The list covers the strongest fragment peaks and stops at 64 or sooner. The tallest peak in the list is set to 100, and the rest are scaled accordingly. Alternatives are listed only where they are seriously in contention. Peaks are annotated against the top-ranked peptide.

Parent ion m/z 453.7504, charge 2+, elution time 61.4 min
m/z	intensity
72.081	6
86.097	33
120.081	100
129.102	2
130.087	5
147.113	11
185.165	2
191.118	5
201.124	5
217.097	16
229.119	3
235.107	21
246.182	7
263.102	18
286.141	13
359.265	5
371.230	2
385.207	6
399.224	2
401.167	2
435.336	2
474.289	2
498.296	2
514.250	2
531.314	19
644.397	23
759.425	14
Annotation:
* 72.081 = imm. V
* 86.097 = imm. L/I
* 120.081 = imm. F
* 129.102 = y1-H2O
* 130.087 = y1-NH3
* 147.113 = y1
* 201.124 = internal DI-CO
* 229.119 = internal DI
* 235.107 = a2
* 246.182 = y2
* 263.102 = b2
* 286.141 = internal DIG
* 359.265 = y3
* 385.207 = internal GDLV
* 399.224 = internal IGDL
* 401.167 = internal DIGD
* 474.289 = y4
* 531.314 = y5
* 644.397 = y6
* 759.425 = y7
Match: FDIGDLVK (99%)
Modified residues: none; Monoisotopic mass: 905.4858 Da; Error: +0.5 ppm; Share of listed intensity explained: 91%; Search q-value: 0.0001; Neutral mass: 905.486 Da; Order taken from the database: none

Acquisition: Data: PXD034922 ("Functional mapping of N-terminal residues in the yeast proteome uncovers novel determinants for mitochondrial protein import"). The analysed material came from Saccharomyces cerevisiae. Enzyme used for proteolysis: trypsin. The instrument in this experiment was Q Exactive; ions were fragmented by HCD.